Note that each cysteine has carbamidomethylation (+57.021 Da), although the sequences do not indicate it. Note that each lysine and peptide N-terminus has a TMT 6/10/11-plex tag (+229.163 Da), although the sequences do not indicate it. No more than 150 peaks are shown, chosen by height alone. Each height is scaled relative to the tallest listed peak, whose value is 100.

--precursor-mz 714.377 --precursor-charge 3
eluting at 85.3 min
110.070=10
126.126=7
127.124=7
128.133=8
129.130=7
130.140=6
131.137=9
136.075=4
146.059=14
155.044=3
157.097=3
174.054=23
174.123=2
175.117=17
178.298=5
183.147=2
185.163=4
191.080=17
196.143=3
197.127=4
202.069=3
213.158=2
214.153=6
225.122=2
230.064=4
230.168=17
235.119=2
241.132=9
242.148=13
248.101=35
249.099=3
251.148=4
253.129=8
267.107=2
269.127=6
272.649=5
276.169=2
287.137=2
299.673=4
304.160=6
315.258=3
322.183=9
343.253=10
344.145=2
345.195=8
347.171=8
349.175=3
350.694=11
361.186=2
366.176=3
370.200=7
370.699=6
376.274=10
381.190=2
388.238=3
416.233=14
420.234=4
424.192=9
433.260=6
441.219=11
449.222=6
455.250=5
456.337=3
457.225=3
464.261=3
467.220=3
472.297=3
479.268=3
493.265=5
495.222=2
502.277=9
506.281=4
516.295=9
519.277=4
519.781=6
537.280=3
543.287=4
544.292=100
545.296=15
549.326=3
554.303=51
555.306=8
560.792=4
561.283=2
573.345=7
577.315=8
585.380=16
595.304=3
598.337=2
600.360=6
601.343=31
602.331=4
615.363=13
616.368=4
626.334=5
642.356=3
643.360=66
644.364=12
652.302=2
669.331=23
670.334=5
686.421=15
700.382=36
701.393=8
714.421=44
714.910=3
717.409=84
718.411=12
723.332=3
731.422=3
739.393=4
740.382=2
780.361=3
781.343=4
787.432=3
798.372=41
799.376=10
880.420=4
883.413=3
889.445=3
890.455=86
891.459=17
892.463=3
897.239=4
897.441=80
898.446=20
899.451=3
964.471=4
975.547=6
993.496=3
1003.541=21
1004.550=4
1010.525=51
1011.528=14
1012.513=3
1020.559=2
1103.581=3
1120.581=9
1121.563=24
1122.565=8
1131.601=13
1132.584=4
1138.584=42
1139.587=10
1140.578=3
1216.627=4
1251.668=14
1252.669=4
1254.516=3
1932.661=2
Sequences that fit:
- DAQVGW[Trp->Kynurenin]IQIVEDLHER (high)
Mods: oxidation to kynurenine on W6 | Calculated mass: 2140.1116 Da | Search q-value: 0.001 | Source protein: Rab3 GTPase-activating protein non-catalytic subunit (Rab3gap2, Q8BMG7) | Position in protein: 425-440 | Organism: Mus musculus | Observed mass: 2140.109 Da | Stretches of unproven order: none
Fragment annotation:
110.070  immonium H
126.126  reporter ion
127.124  reporter ion
128.133  reporter ion
129.130  reporter ion
130.140  reporter ion
131.137  reporter ion
157.097  internal-VG
175.117  y1
185.163  internal-IV-CO
213.158  internal-IV
214.153  internal-IQ-CO
230.168  cleaved tag
242.148  internal-IQ
248.101  internal-GW[Trp->Kynurenin]
249.099  internal-HE-H2O
251.148  internal-LH
267.107  internal-HE
287.137  y2-NH3
304.160  y2
344.145  internal-VED
345.195  b1
347.171  internal-VGW[Trp->Kynurenin]
361.186  internal-GW[Trp->Kynurenin]I
366.176  internal-DLH
388.238  a2
416.233  b2
424.192  y3-NH3
441.219  y3
449.222  y7(2+)
457.225  internal-IVED
495.222  internal-EDLH
516.295  a3
537.280  y4-NH3
544.292  b3
545.296  b3 isotope
554.303  y4
555.306  y4 isotope
560.792  y9-H2O(2+)
561.283  y9-NH3(2+)
615.363  a4
616.368  a4 isotope
626.334  y10(2+)
643.360  b4
644.364  b4 isotope
652.302  y5-NH3
669.331  y5
670.334  y5 isotope
700.382  b5
780.361  y6-H2O
781.343  y6-NH3
798.372  y6
799.376  y6 isotope
880.420  y7-NH3
890.455  b6
891.459  b6 isotope
892.463  b6 2nd isotope
897.441  y7
898.446  y7 isotope
899.451  y7 2nd isotope
975.547  a7
993.496  y8-NH3
1003.541  b7
1004.550  b7 isotope
1010.525  y8
1011.528  y8 isotope
1120.581  y9-H2O
1121.563  y9-NH3
1122.565  y9-NH3 isotope
1131.601  b8
1138.584  y9
1139.587  y9 isotope
1251.668  y10
1252.669  y10 isotope

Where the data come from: Organisms in this study: Homo sapiens and Mus musculus. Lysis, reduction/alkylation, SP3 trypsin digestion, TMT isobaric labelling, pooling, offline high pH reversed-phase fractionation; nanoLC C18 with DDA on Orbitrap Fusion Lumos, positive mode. Recorded for this sample: method: TMT isobaric labelling, high pH reversed-phase fractionation, nanoLC-MS/MS DDA; fraction: fraction 10. Peptides were produced with trypsin as the protease. Fragmentation used: HCD.